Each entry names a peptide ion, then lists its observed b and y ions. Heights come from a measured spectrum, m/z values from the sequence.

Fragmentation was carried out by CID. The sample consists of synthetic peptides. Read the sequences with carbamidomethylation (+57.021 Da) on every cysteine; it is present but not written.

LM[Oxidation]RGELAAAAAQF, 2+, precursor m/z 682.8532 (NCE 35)
261.127;2 <b_2>
294.145;15 <y_2>
365.182;10 <y_3>
417.228;2 <b_3>
429.729;4 <b_8++>
436.219;9 <y_4>
465.247;25 <b_9++>
500.766;76 <b_10++>
507.256;13 <y_5>
536.284;57 <b_11++>
552.793;7 <y_11++>
578.293;15 <y_6>
600.314;100 <b_12++>
603.292;11 <b_5>
626.311;4 <y_12++>
649.330;11 <y_7>
716.376;17 <b_6>
762.414;6 <y_8>
787.413;30 <b_7>
858.450;38 <b_8>
929.487;50 <b_9>
948.479;1 <y_10>
1000.524;50 <b_10>
1071.562;57 <b_11>
1104.580;5 <y_11>
1199.620;1 <b_12>

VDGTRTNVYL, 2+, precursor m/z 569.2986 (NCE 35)
215.103;3 <b_2>
295.165;56 <y_2>
315.664;2 <b_6++>
373.172;2 <b_4>
383.216;2 <y_6++>
394.234;2 <y_3>
422.220;11 <b_8++>
462.251;3 <y_8++>
503.751;91 <b_9++>
508.277;2 <y_4>
519.764;2 <y_9++>
529.273;7 <b_5>
609.324;2 <y_5>
630.321;3 <b_6>
744.363;11 <b_7>
765.425;3 <y_6>
843.432;100 <b_8>
923.495;9 <y_8>
1006.495;13 <b_9>
1038.521;2 <y_9>

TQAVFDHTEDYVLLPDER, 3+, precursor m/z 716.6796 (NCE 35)
258.624;1 <y_4++>
304.162;11 <y_2>
371.708;1 <y_6++>
419.188;1 <y_3>
421.243;1 <y_7++>
516.241;80 <y_4>
572.749;2 <b_10++>
624.809;2 <y_10++>
629.325;45 <y_5>
654.281;31 <b_11++>
703.815;38 <b_12++>
742.409;51 <y_6>
743.862;13 <y_12++>
760.357;90 <b_13++>
799.373;2 <b_7>
801.376;1 <y_13++>
816.899;100 <b_14++>
841.478;6 <y_7>
874.910;3 <y_14++>
924.444;4 <y_15++>
959.963;19 <y_16++>
1119.568;1 <y_9>
1144.491;2 <b_10>
1307.554;4 <b_11>
1406.622;3 <b_12>

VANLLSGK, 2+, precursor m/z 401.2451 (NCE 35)
147.113;2 <y_1>
171.113;29 <b_2>
204.134;6 <y_2>
285.156;10 <b_3>
291.166;20 <y_3>
316.192;3 <y_6++>
511.324;7 <b_5>
517.334;14 <y_5>
598.356;2 <b_6>
631.377;100 <y_6>
702.414;24 <y_7>

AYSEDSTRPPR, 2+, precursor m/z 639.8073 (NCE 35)
235.108;3 <b_2>
272.172;3 <y_2>
313.690;2 <y_5++>
322.140;3 <b_3>
357.206;100 <y_6++>
369.224;55 <y_3>
414.720;24 <y_7++>
479.241;5 <y_8++>
522.757;14 <y_9++>
525.326;4 <y_4>
552.751;1 <b_10++>
566.209;8 <b_5>
604.289;17 <y_10++>
626.373;1 <y_5>
653.241;2 <b_6>
713.405;10 <y_6>
828.432;3 <y_7>
910.390;56 <b_8>
1007.443;1 <b_9>
1044.507;2 <y_9>
1104.496;5 <b_10>

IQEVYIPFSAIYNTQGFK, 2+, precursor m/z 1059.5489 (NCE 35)
371.193;1 <b_3>
470.261;3 <b_4>
580.309;1 <y_5>
633.324;8 <b_5>
694.352;3 <y_6>
746.408;23 <b_6>
857.415;7 <y_7>
970.499;4 <y_8>
990.529;2 <b_8>
1003.007;1 <y_17++>
1041.536;7 <y_9>
1128.568;3 <y_10>
1148.599;2 <b_10>
1261.683;3 <b_11>
1275.637;1 <y_11>
1372.690;100 <y_12>
1424.746;2 <b_12>
1485.774;10 <y_13>
1648.837;8 <y_14>
1747.905;1 <y_15>
1876.948;1 <y_16>

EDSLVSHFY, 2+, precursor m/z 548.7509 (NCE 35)
182.081;10 <y_1>
245.077;3 <b_2>
329.150;14 <y_2>
332.109;3 <b_3>
383.200;1 <y_6++>
426.716;74 <y_7++>
445.193;6 <b_4>
458.214;10 <b_8++>
466.208;17 <y_3>
484.230;2 <y_8++>
553.241;24 <y_4>
631.293;2 <b_6>
652.309;100 <y_5>
765.393;7 <y_6>
768.352;5 <b_7>
852.425;14 <y_7>
915.421;11 <b_8>

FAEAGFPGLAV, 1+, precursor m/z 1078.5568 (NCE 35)
456.282;70 <y_5>
603.350;6 <y_6>
623.282;13 <b_6>
660.372;5 <y_7>
720.335;2 <b_7>
731.409;7 <y_8>
777.357;5 <b_8>
860.451;6 <y_9>
890.441;86 <b_9>
961.478;100 <b_10>

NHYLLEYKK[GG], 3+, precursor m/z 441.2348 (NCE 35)
252.109;6 <b_2>
261.156;2 <y_1>
264.632;1 <b_4++>
276.661;11 <y_3++>
321.174;6 <b_5++>
341.182;4 <y_4++>
385.695;10 <b_6++>
389.251;5 <y_2>
397.724;12 <y_5++>
415.172;4 <b_3>
467.227;1 <b_7++>
528.257;31 <b_4>
535.798;5 <y_7++>
552.314;21 <y_3>
604.327;100 <y_8++>
641.341;14 <b_5>
681.357;16 <y_4>
770.383;8 <b_6>
794.441;2 <y_5>

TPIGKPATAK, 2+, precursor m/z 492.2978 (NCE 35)
199.108;12 <b_2>
218.150;4 <y_2>
312.192;18 <b_3>
319.198;2 <y_3>
336.706;2 <y_7++>
369.213;6 <b_4>
393.248;63 <y_8++>
419.245;6 <b_9++>
441.774;100 <y_9++>
487.287;18 <y_5>
615.382;10 <y_6>
665.398;4 <b_7>
672.404;90 <y_7>
766.446;4 <b_8>
785.488;45 <y_8>
837.483;16 <b_9>
882.541;2 <y_9>